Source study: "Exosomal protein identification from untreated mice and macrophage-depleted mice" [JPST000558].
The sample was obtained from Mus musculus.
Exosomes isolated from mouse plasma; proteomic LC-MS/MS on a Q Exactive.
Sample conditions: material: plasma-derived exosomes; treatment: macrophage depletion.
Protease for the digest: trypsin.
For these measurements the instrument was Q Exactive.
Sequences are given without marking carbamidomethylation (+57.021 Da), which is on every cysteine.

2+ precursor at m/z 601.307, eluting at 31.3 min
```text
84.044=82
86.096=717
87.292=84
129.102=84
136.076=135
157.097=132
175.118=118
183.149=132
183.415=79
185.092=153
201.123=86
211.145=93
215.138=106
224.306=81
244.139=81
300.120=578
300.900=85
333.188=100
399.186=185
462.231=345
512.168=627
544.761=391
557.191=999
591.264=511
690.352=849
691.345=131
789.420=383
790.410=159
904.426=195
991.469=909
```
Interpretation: LPSDVVEESAR (near certain)
Bond coverage: 9 of 10; Precursor neutral mass: 1200.599 Da; Residues the ladder does not order: S9-A10
Peak identities:
175.118,y1
333.188,y3
462.231,y4
591.264,y5
690.352,y6
789.420,y7
904.426,y8
991.469,y9
544.761,y10++
211.145,b2
183.149,a2
157.097,internal PS-CO
185.092,internal PS
300.120,internal PSD
399.186,internal PSDV
84.044,imm. E-H2O
86.096,imm. L/I